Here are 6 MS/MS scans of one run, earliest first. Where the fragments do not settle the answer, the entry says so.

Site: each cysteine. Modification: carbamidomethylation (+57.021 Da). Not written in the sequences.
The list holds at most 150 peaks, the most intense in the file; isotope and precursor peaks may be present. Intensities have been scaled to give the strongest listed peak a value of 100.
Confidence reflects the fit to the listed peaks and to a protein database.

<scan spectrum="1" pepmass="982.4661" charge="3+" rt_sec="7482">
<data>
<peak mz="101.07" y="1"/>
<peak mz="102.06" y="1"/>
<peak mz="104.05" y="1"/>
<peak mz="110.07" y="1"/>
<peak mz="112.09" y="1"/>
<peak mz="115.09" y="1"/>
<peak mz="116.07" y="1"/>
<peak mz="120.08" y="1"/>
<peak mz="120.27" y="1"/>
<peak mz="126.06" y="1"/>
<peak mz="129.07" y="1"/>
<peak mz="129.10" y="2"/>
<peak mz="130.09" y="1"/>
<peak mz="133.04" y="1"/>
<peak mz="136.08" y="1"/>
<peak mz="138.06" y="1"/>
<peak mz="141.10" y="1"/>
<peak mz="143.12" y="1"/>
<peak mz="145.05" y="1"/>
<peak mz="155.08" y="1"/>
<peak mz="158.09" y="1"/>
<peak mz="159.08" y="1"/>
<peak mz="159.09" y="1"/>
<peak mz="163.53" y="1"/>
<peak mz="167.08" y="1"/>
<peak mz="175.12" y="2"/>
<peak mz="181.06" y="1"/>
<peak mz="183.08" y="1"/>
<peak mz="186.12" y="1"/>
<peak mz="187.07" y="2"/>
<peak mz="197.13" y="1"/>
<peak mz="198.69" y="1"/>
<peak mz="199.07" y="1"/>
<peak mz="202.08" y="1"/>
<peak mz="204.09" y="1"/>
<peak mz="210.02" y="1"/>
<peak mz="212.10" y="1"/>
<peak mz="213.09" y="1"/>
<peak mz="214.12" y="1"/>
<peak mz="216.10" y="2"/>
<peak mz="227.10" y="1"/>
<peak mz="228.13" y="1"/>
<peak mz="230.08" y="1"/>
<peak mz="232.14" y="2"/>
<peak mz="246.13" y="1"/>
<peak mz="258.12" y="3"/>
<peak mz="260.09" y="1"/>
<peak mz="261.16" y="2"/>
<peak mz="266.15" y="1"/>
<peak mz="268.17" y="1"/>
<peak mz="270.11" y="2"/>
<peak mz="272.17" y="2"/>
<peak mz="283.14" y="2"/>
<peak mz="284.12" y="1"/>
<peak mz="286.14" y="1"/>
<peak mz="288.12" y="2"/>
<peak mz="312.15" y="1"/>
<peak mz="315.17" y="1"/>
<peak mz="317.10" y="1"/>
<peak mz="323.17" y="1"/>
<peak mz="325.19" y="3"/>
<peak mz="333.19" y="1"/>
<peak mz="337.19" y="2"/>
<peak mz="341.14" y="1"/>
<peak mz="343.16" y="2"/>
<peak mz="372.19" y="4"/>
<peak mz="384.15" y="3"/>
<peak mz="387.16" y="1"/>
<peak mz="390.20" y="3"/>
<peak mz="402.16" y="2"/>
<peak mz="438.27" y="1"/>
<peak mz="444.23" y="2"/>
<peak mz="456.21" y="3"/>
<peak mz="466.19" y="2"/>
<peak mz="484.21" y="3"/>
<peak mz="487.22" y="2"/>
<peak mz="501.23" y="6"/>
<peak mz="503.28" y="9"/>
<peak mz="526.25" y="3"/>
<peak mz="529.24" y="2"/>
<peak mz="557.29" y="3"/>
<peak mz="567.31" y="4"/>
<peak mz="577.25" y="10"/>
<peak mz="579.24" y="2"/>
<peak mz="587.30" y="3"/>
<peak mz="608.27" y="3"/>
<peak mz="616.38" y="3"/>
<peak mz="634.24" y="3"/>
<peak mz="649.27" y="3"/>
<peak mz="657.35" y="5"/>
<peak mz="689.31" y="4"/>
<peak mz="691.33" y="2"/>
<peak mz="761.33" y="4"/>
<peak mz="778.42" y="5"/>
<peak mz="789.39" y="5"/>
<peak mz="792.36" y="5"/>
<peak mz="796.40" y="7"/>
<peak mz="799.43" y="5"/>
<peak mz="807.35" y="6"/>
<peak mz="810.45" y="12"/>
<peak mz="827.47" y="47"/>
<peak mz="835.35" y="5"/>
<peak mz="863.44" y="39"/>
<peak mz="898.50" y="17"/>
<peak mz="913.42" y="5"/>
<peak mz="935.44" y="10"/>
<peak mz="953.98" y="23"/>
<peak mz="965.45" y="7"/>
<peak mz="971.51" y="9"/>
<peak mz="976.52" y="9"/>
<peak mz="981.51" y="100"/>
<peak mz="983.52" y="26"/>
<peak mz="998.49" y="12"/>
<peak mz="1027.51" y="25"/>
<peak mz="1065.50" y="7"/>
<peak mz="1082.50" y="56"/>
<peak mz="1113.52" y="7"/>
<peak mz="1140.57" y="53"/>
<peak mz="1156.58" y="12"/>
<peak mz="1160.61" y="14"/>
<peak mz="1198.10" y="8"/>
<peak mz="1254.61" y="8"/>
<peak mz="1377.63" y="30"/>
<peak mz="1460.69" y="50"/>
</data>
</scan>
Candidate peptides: {"SSCVDNPEFPVDRGEPGQTAELLPDGR with an M+3 precursor": "fair"}
Identified fragments: 101.07 (immonium Q) | 102.06 (immonium E) | 112.09 (immonium R-NH3) | 120.08 (immonium F) | 133.04 (immonium C(cam)) | 158.09 (y1-NH3) | 175.12 (y1) | 232.14 (y2) | 270.11 (int PDG) | 283.14 (int PGQ) | 284.12 (int GEP) | 312.15 (int PVD) | 317.10 (b3-H2O) | 341.14 (int NPE) | 444.23 (y4) | 557.29 (y5) | 789.39 (y15-H2O²⁺) | 799.43 (y7) | 953.98 (y18²⁺) | 971.51 (y9) | 1027.51 (y19²⁺) | 1140.57 (y21²⁺) | 1156.58 (y11)

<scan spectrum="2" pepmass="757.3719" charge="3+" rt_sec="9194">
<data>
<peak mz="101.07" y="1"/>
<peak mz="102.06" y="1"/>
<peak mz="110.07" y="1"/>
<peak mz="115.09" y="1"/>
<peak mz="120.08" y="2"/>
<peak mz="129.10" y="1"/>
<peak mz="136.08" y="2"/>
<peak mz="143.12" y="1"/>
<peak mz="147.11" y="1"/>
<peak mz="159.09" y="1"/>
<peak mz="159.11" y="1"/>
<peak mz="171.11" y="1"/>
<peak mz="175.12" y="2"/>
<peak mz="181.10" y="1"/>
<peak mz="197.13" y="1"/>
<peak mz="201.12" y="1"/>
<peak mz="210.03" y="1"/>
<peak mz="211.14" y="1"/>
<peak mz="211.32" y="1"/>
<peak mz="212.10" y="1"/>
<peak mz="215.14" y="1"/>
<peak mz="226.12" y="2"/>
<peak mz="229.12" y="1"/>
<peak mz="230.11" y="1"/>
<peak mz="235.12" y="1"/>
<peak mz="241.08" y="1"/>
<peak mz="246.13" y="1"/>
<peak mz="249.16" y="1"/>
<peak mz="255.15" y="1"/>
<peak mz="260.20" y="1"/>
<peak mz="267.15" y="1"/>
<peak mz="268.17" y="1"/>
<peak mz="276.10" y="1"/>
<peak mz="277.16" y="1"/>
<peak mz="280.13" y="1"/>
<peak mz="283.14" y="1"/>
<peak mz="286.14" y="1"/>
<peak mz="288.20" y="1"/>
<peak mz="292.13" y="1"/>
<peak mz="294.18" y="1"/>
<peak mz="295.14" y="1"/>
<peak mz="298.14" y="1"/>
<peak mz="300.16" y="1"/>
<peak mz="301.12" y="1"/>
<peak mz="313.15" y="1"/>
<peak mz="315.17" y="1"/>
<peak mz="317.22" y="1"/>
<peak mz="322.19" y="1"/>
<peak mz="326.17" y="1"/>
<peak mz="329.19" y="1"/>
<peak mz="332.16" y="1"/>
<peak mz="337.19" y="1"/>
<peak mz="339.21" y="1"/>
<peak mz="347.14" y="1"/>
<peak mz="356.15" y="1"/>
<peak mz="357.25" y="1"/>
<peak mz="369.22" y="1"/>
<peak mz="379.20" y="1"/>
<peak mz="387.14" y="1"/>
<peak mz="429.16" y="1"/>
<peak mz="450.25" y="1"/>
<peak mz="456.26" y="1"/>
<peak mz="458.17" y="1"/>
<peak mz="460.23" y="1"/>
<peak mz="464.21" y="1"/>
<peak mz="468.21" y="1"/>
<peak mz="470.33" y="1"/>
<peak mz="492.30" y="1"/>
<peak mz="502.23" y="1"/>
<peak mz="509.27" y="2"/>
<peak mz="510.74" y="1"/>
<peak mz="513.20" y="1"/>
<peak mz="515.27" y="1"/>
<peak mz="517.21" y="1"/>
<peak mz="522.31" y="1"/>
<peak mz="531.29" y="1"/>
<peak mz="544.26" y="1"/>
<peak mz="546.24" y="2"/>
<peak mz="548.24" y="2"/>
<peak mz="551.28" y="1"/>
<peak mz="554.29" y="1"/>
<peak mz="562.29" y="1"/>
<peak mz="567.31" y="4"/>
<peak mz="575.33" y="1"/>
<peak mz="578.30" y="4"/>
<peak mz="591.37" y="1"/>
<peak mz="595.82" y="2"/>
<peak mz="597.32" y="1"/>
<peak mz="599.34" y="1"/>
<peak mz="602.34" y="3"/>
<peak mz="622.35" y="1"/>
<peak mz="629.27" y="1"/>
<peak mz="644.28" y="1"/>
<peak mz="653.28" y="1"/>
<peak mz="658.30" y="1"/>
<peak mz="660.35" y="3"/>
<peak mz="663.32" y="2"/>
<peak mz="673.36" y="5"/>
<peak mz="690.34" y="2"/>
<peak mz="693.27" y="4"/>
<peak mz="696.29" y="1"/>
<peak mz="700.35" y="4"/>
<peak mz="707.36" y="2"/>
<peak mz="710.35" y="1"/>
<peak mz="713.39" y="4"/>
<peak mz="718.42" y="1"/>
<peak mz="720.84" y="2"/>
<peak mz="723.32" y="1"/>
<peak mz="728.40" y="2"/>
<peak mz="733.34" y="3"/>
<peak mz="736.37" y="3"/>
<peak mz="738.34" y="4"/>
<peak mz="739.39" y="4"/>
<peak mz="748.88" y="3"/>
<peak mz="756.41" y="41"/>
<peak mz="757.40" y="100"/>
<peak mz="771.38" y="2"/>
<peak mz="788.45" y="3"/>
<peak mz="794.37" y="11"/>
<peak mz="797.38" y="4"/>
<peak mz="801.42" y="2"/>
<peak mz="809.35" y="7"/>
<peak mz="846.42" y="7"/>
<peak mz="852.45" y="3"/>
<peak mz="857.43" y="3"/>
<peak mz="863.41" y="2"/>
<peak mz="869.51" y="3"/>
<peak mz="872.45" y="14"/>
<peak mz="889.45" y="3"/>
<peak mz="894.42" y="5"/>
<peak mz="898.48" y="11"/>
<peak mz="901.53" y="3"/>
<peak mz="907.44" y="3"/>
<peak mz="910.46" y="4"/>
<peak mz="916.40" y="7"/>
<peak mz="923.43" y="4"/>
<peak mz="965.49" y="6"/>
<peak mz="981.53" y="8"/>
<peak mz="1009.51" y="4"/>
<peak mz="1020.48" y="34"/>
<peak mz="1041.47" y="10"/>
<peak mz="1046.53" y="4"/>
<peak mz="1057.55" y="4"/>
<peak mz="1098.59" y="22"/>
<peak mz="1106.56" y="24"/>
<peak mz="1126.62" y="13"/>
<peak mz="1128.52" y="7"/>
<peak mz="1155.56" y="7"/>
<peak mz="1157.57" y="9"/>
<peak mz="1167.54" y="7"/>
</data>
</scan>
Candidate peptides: {"GTATLTIPETDFPESEQQFR with an M+3 precursor": "good"}
Identified fragments: 101.07 (immonium Q) | 102.06 (immonium E) | 120.08 (immonium F) | 175.12 (y1) | 212.10 (b3-H2O) | 230.11 (b3) | 313.15 (b4-H2O) | 322.19 (y2) | 450.25 (y3) | 502.23 (y8-NH3²⁺) | 510.74 (y8²⁺) | 578.30 (y4) | 707.36 (y5) | 794.37 (y6) | 923.43 (y7) | 1020.48 (y8) | 1167.54 (y9)

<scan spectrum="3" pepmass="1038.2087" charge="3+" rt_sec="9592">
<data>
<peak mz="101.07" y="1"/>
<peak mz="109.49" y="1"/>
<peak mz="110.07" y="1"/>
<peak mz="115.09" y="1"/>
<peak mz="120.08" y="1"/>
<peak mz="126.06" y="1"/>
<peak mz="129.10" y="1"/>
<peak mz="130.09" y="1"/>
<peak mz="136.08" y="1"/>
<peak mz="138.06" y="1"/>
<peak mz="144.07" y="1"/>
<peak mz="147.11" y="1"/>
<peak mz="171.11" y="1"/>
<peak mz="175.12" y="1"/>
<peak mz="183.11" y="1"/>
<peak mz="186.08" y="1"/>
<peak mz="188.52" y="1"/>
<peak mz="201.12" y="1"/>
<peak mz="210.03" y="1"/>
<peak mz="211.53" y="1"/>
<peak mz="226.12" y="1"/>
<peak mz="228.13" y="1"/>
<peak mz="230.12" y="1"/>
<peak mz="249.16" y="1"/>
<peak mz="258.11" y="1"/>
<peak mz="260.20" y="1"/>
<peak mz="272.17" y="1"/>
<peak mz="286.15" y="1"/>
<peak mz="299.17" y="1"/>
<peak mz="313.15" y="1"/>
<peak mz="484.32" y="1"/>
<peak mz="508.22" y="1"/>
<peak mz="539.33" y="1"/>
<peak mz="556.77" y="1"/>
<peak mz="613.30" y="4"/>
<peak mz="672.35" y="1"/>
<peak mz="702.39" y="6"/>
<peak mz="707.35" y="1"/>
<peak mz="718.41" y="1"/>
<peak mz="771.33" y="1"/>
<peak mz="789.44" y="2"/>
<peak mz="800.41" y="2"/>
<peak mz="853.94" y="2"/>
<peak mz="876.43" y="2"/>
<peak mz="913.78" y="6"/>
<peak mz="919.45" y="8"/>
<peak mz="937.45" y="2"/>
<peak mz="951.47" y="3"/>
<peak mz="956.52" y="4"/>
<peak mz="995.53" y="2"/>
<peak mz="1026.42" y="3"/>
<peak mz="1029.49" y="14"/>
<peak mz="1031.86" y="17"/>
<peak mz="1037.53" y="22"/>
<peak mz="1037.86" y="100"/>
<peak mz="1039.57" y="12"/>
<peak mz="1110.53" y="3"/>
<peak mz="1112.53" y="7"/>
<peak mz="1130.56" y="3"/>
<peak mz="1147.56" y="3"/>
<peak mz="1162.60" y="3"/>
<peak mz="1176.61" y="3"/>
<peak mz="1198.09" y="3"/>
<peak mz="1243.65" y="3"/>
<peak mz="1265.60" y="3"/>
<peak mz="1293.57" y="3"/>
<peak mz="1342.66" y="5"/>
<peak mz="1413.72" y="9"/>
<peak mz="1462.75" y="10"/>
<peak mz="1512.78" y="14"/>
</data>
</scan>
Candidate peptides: {"ERELVTEGESIVAVHGMKEEVAGSSNLLK with an M+1 precursor": "good"}
Identified fragments: 110.07 (immonium H) | 129.10 (y1-H2O) | 130.09 (y1-NH3) | 147.11 (y1) | 171.11 (int VA) | 183.11 (int VT-H2O) | 201.12 (int VT) | 228.13 (int NL) | 260.20 (y2) | 286.15 (b2) | 556.77 (b10-H2O²⁺) | 613.30 (b11-H2O²⁺) | 707.35 (b13²⁺) | 718.41 (y7) | 789.44 (y8) | 800.41 (y15²⁺) | 853.94 (b16²⁺) | 919.45 (b17²⁺) | 1031.86 (precursor-H2O³⁺) | 1037.86 (precursor³⁺) | 1112.53 (b20²⁺) | 1342.66 (b12) | 1413.72 (b13) | 1462.75 (y14) | 1512.78 (b14)

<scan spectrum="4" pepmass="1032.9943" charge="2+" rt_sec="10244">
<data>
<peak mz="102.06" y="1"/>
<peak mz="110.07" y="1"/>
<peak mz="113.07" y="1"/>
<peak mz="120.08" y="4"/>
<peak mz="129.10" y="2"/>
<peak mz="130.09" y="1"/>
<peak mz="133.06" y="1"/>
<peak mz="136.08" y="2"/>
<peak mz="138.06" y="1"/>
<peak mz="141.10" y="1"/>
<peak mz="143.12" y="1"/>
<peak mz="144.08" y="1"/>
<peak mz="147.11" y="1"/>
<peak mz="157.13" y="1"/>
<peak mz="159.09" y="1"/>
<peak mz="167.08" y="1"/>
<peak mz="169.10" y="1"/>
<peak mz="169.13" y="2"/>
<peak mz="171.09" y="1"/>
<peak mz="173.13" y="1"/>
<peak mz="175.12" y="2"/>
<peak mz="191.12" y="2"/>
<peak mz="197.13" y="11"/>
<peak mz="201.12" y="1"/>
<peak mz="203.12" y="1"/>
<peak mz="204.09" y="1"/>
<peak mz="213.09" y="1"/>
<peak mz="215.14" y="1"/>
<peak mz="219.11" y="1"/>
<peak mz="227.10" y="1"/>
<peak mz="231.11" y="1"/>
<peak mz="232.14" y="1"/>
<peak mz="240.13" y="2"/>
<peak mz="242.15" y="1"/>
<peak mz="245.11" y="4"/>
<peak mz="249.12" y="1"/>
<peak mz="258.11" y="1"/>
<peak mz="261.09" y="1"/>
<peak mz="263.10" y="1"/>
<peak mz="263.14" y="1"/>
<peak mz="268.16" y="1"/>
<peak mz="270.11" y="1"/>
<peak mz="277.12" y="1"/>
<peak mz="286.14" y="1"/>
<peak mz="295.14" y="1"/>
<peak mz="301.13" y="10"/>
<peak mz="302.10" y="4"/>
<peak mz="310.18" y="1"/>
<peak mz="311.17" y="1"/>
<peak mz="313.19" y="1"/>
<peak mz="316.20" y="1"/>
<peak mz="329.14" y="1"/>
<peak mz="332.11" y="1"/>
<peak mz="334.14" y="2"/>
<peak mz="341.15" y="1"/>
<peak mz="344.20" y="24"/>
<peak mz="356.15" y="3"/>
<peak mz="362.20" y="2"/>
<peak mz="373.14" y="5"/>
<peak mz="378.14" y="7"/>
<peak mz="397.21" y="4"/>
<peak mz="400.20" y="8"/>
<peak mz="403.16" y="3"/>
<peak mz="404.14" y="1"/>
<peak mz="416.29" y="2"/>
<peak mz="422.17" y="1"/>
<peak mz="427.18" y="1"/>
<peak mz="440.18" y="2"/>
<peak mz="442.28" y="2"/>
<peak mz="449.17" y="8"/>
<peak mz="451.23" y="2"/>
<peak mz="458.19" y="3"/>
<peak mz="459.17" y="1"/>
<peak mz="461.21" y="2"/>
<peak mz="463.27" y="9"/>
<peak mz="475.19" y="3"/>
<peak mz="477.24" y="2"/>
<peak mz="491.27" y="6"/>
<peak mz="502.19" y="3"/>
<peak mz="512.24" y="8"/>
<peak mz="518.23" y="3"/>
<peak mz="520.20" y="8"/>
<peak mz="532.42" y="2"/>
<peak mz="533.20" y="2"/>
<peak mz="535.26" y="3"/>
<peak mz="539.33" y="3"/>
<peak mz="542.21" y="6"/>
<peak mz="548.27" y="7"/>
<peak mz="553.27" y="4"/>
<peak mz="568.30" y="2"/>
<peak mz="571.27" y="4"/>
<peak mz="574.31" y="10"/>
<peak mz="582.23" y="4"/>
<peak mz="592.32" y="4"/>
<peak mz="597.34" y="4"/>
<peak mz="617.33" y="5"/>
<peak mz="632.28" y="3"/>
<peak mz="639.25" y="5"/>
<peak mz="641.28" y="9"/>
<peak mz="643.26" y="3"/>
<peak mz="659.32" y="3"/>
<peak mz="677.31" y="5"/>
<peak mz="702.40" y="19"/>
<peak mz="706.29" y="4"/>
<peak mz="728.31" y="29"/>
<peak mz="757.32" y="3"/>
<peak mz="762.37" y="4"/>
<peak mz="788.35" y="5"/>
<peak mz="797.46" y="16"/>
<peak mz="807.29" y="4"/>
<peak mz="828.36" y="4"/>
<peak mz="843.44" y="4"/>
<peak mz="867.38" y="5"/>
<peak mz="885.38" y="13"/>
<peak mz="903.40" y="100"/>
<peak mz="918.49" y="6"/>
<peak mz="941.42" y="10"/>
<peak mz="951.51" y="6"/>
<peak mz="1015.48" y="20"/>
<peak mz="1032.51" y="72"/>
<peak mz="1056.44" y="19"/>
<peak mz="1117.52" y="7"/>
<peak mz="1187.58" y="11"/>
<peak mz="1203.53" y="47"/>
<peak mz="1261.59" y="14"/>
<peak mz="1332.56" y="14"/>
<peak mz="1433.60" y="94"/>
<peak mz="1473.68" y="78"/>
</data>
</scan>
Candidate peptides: {"(+26.02)-LGFFTPDGSTLPEEADNTK": "good"}
Identified fragments: 102.06 (immonium E) | 120.08 (immonium F) | 129.10 (y1-H2O) | 130.09 (y1-NH3) | 147.11 (y1) | 169.13 (a2) | 197.13 (b2) | 270.11 (int PDG) | 316.20 (a3) | 344.20 (b3) | 356.15 (int PEE) | 362.20 (y3) | 463.27 (a4) | 491.27 (b4) | 542.21 (int PEEAD) | 548.27 (y5) | 571.27 (int PDGSTL) | 574.31 (b5-H2O) | 592.32 (b5) | 677.31 (y6) | 903.40 (y8) | 1261.59 (y12) | 1473.68 (y14)

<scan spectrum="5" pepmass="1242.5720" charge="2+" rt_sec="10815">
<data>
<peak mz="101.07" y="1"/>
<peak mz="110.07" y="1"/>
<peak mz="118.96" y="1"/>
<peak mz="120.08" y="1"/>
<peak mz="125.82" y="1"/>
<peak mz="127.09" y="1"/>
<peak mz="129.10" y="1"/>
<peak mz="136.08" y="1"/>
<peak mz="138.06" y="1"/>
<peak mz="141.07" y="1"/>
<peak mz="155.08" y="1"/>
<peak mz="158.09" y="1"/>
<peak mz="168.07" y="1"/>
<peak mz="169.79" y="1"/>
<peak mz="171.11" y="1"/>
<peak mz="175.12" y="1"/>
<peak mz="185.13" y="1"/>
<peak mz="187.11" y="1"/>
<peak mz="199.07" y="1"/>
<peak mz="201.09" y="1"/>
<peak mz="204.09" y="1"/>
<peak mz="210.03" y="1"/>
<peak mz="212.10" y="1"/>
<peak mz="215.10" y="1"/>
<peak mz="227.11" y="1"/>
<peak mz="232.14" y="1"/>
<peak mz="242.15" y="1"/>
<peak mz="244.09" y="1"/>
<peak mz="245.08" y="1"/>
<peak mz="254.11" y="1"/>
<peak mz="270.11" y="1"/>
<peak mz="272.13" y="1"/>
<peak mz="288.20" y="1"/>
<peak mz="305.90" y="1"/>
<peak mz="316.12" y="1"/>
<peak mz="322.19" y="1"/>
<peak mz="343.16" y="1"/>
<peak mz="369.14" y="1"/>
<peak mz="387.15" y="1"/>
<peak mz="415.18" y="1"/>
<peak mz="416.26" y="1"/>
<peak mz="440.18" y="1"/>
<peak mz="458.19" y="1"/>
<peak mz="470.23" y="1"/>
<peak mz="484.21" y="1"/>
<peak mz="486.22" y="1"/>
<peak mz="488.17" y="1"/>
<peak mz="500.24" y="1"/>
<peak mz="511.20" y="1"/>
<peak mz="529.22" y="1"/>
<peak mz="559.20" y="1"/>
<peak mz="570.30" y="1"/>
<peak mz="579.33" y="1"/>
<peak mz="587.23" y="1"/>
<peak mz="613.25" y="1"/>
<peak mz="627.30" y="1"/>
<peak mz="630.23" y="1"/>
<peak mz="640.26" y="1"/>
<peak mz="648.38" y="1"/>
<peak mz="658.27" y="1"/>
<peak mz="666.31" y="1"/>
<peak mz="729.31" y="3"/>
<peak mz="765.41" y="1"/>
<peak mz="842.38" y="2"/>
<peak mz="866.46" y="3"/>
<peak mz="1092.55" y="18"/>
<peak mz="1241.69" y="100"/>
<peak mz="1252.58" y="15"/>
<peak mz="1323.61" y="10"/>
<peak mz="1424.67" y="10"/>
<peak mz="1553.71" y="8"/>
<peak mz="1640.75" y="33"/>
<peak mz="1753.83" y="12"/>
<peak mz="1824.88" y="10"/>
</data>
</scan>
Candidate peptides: {"AGDVDEAALSETACPETWYQLR with an M+2 precursor": "firm"}
Identified fragments: 101.07 (a2) | 136.08 (immonium Y) | 158.09 (y1-NH3) | 175.12 (y1) | 187.11 (int DV-CO) | 201.09 (int EA) | 215.10 (int DV) | 227.11 (int PE) | 242.15 (int QL) | 244.09 (b3) | 288.20 (y2) | 316.12 (int DEA) | 343.16 (b4) | 415.18 (int VDEA) | 416.26 (y3) | 440.18 (b5-H2O) | 458.19 (b5) | 579.33 (y4) | 587.23 (b6) | 640.26 (b7-H2O) | 658.27 (b7) | 729.31 (b8) | 765.41 (y5) | 842.38 (b9) | 866.46 (y6) | 1092.55 (y8) | 1252.58 (y9) | 1323.61 (y10) | 1424.67 (y11) | 1553.71 (y12) | 1640.75 (y13) | 1753.83 (y14) | 1824.88 (y15)

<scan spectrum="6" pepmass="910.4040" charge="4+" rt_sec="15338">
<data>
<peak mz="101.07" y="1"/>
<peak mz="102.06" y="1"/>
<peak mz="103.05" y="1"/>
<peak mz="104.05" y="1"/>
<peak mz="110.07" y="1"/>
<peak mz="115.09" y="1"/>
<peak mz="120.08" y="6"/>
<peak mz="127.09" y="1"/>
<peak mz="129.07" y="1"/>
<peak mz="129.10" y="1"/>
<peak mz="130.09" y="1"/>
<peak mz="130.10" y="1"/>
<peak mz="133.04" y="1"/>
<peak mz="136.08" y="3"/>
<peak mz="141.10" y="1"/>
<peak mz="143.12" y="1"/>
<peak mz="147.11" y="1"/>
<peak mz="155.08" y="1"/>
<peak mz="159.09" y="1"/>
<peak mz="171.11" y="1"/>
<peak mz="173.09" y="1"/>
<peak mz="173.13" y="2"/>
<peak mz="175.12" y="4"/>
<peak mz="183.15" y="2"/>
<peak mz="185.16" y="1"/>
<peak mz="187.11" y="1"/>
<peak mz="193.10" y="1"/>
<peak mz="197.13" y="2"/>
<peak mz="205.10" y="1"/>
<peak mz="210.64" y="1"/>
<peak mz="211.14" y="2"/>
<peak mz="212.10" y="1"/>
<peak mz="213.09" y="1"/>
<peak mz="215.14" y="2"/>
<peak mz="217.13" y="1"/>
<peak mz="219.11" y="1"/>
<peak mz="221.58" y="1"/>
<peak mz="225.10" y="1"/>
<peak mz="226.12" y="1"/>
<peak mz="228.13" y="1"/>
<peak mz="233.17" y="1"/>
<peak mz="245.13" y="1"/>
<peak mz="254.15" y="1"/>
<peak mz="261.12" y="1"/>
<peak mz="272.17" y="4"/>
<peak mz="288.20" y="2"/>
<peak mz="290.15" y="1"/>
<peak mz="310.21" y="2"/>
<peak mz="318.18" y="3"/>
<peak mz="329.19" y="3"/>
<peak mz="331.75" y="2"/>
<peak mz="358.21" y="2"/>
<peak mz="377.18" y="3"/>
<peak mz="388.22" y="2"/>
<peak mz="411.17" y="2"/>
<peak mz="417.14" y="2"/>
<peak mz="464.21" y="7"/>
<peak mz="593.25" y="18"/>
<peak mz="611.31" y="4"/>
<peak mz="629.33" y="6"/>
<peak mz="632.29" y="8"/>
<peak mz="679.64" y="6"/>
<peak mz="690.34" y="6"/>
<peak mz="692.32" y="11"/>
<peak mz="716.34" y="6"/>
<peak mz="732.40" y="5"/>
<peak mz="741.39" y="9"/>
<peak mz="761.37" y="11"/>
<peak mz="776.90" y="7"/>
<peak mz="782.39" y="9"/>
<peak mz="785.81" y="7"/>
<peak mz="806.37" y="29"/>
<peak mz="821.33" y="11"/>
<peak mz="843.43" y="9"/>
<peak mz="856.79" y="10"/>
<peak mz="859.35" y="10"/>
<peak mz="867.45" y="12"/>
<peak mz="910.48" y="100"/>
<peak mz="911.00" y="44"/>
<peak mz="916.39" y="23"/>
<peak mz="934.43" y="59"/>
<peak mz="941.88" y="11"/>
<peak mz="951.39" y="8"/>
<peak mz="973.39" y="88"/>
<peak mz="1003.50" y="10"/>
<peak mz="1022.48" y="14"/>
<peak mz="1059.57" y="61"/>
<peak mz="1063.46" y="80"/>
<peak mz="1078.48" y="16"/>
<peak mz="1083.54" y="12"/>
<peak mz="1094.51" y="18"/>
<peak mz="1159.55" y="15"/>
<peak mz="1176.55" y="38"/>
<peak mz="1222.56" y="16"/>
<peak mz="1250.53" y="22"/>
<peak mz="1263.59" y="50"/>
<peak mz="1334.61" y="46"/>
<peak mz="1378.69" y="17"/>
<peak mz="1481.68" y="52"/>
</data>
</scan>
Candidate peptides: {"SHAICHDLCGVDM(+15.99)GFDNPLFASLEQNVESSDR with an M+2 precursor": "firm"}
Identified fragments: 101.07 (immonium Q) | 102.06 (immonium E) | 104.05 (immonium M) | 110.07 (immonium H) | 120.08 (immonium F) | 133.04 (immonium C(cam)) | 175.12 (y1) | 183.15 (int PL-CO) | 205.10 (int GF) | 211.14 (int PL) | 212.10 (int NP) | 219.11 (int FA) | 225.10 (b2) | 290.15 (y2) | 358.21 (int PLF) | 377.18 (y3) | 411.17 (b7²⁺) | 464.21 (y4) | 593.25 (y5) | 632.29 (y11²⁺) | 692.32 (y6) | 806.37 (y7) | 821.33 (b7) | 916.39 (b8-H2O) | 934.43 (b8) | 973.39 (b17²⁺) | 1063.46 (y9) | 1176.55 (y10) | 1250.53 (b11) | 1263.59 (y11) | 1334.61 (y12) | 1481.68 (y13)

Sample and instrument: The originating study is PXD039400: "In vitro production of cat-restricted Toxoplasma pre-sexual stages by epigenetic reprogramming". Species in the dataset: Homo sapiens and Toxoplasma gondii RH. Infected human fibroblasts were lysed in cell lysis buffer. Proteins were stacked on a NuPAGE gel and digested in-gel with trypsin. NanoLC-MS/MS used a 200 cm µPAC column, a 360-min gradient and a Q Exactive HF. Conditions of this sample: strain: RH AP2XII-1 mAID / AP2XI-2 mAID; material: infected human foreskin fibroblast cells; genotype: AP2XII-1 and AP2XI-2 conditional double knockdown (auxin-inducible degron); treatment: indole-3-acetic acid (AP2 depletion); time: 48 h; medium: DMEM with 10% fetal bovine serum. The protein sample was treated with trypsin for digestion. MS instrument: Q Exactive HF.